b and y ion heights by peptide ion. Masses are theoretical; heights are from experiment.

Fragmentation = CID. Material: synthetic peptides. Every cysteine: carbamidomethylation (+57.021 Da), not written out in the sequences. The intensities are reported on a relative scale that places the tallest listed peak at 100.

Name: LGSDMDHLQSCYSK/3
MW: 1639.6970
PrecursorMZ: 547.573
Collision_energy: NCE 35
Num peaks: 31
171.1128 4 b2+
199.1077 1 y3++
234.1448 1 y2+
258.1448 2 b3+
279.1230 1 y4++
322.6391 1 y5++
373.1718 3 b4+
378.6527 1 b7++
397.2082 1 y3+
435.1947 1 b8++
443.2104 3 y7++
499.2240 2 b9++
504.2122 6 b5+
511.7398 4 y8++
557.2388 1 y4+
569.2533 6 y9++
619.2392 1 b6+
622.7554 1 b11++
634.7736 15 y10++
644.2708 6 y5+
692.2870 15 y11++
735.8030 94 y12++
747.8030 3 b13++
756.2981 7 b7+
764.3138 100 y13++
772.3294 3 y6+
869.3822 1 b8+
885.4135 2 y7+
997.4407 1 b9+
1022.4724 1 y8+
1137.4994 1 y9+

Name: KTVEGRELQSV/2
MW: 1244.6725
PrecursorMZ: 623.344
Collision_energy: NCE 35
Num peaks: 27
205.1183 5 y2+
230.1499 4 b2+
258.1448 1 b5++
329.2183 3 b3+
333.1768 4 y3+
336.1954 1 b6++
400.7167 1 b7++
446.2609 2 y4+
457.2587 5 b8++
458.2609 14 b4+
459.2380 3 y8++
508.7722 3 y9++
515.2824 1 b5+
521.2880 100 b9++
559.2960 10 y10++
564.8040 64 b10++
575.3035 3 y5+
671.3835 7 b6+
731.4046 3 y6+
788.4261 52 y7+
800.4261 9 b7+
913.5101 26 b8+
917.4687 33 y8+
1016.5371 61 y9+
1041.5687 11 b9+
1117.5848 81 y10+
1128.6007 3 b10+

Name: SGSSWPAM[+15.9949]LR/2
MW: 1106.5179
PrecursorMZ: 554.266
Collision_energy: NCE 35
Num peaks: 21
175.1190 1 y1+
232.0928 1 b3+
288.2030 2 y2+
302.1678 1 y5++
319.1248 2 b4+
395.2074 3 y6++
435.2384 1 y3+
438.7234 2 y7++
482.2395 5 y8++
505.2041 26 b5+
506.2755 8 y4+
510.7502 1 y9++
602.2569 1 b6+
603.3283 100 y5+
673.2940 1 b7+
789.4076 14 y6+
820.3294 1 b8+
876.4396 4 y7+
933.4135 1 b9+
963.4717 1 y8+
1020.4931 1 y9+

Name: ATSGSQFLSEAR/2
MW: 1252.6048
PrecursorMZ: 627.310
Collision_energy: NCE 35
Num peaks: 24
175.1190 1 y1+
246.1561 17 y2+
260.1241 1 b3+
317.1456 2 b4+
375.1987 21 y3+
404.1776 4 b5+
425.7245 2 y7++
462.2307 87 y4+
469.2405 3 y8++
497.7513 1 y9++
532.2361 89 b6+
541.2673 100 y10++
575.3148 40 y5+
591.7911 13 y11++
679.3046 11 b7+
722.3832 58 y6+
792.3887 32 b8+
850.4418 31 y7+
879.4207 8 b9+
937.4738 17 y8+
994.4952 22 y9+
1008.4633 10 b10+
1079.5004 8 b11+
1081.5272 32 y10+